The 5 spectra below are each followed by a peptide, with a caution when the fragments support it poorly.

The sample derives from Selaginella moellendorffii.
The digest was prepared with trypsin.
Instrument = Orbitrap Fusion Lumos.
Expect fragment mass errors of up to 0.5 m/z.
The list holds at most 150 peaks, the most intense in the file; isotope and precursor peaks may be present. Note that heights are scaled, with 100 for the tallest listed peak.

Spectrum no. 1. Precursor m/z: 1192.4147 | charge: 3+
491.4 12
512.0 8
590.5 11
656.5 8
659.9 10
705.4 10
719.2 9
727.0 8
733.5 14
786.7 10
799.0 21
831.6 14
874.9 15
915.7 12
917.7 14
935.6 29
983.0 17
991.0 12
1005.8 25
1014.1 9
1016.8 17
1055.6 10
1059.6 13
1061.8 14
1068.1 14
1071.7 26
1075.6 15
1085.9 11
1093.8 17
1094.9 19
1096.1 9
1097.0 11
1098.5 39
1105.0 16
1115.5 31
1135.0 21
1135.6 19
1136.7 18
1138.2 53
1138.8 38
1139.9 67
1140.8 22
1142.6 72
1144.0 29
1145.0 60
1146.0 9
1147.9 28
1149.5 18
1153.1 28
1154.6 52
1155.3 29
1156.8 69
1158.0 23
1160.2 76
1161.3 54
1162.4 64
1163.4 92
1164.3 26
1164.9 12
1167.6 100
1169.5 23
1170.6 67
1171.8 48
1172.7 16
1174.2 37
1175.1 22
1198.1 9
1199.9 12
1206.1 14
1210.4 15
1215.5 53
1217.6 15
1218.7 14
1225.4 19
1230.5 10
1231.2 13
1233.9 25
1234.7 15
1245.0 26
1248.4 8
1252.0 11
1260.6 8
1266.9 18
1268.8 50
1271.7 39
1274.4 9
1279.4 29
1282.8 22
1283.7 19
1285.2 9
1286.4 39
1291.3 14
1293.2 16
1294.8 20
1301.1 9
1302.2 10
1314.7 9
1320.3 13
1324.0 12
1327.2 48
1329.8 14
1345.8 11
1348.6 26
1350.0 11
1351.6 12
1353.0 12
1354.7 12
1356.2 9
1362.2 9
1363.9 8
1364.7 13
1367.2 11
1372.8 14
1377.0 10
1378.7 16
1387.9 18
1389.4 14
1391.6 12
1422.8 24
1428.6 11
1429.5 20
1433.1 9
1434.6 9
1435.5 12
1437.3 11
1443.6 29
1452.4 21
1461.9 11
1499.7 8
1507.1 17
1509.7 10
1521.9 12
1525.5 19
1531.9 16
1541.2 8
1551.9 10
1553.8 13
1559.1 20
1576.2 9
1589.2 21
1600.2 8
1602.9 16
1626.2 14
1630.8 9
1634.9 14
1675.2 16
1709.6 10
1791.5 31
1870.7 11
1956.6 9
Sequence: no peptide assigned

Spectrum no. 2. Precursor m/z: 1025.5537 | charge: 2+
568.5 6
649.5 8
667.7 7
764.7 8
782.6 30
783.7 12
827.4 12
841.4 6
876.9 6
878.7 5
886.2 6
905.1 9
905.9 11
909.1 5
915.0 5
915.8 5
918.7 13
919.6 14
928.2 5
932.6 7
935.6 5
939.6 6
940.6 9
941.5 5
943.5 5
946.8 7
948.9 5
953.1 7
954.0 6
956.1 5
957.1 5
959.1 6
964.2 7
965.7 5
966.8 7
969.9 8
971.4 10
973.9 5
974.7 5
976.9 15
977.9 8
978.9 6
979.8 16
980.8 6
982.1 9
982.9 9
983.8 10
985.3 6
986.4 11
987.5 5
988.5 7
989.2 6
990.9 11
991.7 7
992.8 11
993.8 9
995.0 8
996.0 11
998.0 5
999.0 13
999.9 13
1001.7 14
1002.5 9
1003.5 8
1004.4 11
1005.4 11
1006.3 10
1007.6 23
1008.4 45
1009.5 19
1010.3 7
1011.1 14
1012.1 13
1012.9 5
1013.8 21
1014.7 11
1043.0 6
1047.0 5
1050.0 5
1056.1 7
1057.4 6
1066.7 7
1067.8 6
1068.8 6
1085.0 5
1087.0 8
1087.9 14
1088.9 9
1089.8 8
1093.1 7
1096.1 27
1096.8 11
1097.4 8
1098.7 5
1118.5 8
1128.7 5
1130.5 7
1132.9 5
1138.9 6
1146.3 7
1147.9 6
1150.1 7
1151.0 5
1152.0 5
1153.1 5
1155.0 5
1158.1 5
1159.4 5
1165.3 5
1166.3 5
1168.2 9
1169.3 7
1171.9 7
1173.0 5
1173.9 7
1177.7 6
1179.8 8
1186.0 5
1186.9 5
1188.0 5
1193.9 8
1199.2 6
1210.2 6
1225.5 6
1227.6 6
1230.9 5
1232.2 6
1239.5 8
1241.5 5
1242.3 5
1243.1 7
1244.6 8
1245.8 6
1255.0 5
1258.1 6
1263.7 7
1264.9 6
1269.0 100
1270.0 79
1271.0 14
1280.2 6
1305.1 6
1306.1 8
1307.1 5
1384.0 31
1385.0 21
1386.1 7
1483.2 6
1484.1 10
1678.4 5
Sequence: GLAGPTAVDPPPVSFLSAPTR, probability 50%; or other, probability 50%
Fragment assignments: 568.5 b7 | 649.5 b8-H2O | 667.7 b8 | 764.7 b9-H2O | 782.6 b9 | 783.7 b9 M+1 | 878.7 y8 | 976.9 b11 | 1171.9 y11 | 1269.0 y12 | 1270.0 y12 M+1 | 1384.0 y13 | 1385.0 y13 M+1

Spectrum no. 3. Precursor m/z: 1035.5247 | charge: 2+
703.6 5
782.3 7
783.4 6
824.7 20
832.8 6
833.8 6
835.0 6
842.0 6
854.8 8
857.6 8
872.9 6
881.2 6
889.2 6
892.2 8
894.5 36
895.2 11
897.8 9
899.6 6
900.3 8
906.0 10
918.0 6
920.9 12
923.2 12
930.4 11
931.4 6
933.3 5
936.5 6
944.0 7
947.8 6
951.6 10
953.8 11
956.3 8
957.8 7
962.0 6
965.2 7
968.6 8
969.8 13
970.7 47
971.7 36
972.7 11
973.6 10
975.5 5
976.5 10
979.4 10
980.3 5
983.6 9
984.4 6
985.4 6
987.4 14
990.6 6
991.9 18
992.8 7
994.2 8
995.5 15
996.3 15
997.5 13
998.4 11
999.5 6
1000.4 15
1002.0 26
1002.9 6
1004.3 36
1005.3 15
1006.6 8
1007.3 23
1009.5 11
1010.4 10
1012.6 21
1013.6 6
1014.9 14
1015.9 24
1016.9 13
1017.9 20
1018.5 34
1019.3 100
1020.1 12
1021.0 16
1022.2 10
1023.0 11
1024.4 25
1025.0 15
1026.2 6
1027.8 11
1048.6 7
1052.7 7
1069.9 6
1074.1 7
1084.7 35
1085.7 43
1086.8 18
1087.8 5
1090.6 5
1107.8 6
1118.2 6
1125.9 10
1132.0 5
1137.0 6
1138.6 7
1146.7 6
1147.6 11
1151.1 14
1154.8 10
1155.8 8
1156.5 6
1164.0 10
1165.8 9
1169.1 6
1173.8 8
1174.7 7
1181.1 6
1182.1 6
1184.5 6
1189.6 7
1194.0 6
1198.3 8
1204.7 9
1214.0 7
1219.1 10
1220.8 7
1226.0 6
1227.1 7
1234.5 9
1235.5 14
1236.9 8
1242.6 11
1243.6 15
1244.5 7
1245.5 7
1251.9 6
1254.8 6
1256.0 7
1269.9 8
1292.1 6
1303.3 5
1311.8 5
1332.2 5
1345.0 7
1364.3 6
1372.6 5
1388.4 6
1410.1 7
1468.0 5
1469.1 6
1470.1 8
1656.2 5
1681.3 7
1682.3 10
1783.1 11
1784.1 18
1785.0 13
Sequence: no peptide assigned

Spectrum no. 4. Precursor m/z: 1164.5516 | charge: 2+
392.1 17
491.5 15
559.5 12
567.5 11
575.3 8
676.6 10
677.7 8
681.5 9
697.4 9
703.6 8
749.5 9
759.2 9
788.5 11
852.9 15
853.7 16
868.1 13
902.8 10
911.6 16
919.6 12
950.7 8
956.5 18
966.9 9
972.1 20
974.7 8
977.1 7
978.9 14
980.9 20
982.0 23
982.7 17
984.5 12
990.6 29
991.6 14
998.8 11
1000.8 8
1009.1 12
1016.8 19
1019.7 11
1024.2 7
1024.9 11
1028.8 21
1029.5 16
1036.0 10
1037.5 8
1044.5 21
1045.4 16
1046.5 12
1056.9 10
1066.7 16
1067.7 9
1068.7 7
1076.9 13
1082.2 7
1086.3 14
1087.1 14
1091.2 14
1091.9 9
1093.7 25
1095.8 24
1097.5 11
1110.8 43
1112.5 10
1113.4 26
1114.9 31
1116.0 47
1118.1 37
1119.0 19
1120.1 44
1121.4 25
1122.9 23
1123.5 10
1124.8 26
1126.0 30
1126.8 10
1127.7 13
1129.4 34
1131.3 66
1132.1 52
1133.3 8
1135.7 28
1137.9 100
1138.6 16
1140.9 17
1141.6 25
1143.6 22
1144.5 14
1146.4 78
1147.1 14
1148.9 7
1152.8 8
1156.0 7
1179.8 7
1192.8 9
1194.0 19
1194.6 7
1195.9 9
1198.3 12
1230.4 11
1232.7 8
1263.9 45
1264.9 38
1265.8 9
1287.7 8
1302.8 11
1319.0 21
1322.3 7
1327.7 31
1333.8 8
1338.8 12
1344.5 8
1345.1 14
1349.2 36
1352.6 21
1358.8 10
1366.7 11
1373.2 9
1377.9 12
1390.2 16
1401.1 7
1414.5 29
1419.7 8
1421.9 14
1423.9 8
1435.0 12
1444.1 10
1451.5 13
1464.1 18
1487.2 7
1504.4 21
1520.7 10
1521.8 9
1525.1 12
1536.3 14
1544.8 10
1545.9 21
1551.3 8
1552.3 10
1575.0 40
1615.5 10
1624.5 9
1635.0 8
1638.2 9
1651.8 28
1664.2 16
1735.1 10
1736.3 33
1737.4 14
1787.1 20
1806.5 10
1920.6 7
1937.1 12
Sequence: unassigned

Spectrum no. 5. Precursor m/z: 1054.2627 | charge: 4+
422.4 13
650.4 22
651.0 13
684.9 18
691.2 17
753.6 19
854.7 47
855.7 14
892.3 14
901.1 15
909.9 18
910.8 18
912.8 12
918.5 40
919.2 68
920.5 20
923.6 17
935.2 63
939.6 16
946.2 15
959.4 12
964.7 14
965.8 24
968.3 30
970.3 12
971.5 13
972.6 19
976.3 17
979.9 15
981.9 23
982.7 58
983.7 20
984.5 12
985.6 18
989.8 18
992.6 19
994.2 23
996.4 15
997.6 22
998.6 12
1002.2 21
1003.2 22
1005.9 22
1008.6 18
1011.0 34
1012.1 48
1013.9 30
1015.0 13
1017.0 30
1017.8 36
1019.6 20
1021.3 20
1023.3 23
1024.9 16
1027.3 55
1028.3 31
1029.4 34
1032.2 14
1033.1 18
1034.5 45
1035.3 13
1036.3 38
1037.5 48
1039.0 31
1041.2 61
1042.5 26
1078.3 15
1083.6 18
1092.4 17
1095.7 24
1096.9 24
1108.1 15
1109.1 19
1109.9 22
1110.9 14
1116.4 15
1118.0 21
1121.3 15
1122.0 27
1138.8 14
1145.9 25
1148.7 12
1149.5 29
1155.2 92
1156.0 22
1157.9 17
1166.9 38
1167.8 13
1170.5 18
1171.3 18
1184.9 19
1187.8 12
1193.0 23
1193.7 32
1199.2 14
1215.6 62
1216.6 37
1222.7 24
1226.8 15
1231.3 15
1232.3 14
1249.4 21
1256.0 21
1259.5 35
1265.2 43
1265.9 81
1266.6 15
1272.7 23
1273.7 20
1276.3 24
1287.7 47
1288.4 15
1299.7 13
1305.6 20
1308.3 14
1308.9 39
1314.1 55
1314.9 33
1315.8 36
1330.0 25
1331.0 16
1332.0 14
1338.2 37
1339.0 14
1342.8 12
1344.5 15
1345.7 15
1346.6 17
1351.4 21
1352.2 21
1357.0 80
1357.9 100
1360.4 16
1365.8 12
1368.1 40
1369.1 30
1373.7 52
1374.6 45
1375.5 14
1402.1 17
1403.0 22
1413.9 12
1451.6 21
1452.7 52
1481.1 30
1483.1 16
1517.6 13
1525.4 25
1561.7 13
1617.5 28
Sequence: SDIPGHVYDVVNALPSNAHPM[+15.9949]TQLTAGVM[+15.9949]ALQTDSEFQK, probability 85%; or other, probability 15%
Protein: Citrate synthase (SELMODRAFT_228235, D8RSK2)
Protein positions: 149-187
Species: Selaginella moellendorffii
Fragment assignments: 422.4 y3 | 753.6 y6 | 854.7 y7 | 855.7 y7 M+1 | 935.2 b27³⁺ | 982.7 y8 | 983.7 y8 M+1 | 994.2 b19²⁺ | 1083.6 b10 | 1095.7 y9 | 1166.9 y10 or b22²⁺ | 1368.1 y25²⁺ | 1402.1 b27²⁺ | 1481.1 b14